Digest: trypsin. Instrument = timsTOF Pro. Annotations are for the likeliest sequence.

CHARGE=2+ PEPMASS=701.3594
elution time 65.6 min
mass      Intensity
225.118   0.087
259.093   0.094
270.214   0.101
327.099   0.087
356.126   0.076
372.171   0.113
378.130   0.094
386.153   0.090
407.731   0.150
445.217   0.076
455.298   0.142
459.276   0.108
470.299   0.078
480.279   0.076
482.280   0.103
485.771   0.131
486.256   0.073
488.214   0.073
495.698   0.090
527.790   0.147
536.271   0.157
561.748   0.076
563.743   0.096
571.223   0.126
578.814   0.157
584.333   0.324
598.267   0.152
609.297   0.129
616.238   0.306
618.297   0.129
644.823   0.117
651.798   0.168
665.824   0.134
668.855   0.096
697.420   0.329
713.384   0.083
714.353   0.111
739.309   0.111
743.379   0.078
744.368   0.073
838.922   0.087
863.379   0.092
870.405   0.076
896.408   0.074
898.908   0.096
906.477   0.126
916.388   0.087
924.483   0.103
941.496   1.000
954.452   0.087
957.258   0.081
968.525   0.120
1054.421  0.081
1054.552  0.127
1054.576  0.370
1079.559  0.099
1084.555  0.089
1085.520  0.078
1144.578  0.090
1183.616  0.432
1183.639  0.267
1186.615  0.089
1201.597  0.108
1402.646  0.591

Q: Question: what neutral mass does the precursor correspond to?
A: Using (m/z − 1.00728) × 2, the mass is 1400.704 Da.

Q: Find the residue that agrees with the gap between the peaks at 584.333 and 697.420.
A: A gap of 113.087 fits leucine or isoleucine (L/I), residue mass 113.084.

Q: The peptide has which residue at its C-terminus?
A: A (alanine).

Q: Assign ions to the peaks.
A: 941.496 b8+ | 1183.616 b10+ | 1054.576 b9+ | 697.420 b6+ | 584.333 b5+ | 527.790 b9++ | 455.298 b4+ | 470.299 int. LKVE

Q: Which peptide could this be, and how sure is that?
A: NLKVEIDELEEA - 99%

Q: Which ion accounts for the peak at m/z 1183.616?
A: The ion at m/z 1183.616 is b10+, corresponding to the first 10 residues (NLKVEIDELE), charge 1+.

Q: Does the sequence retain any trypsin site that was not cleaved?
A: missed=1; after K3.

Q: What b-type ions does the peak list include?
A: b4, b5, b6, b8, b9 and b10.

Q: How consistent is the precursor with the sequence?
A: From the calculated m/z, 701.3590, an error of +0.5 ppm follows.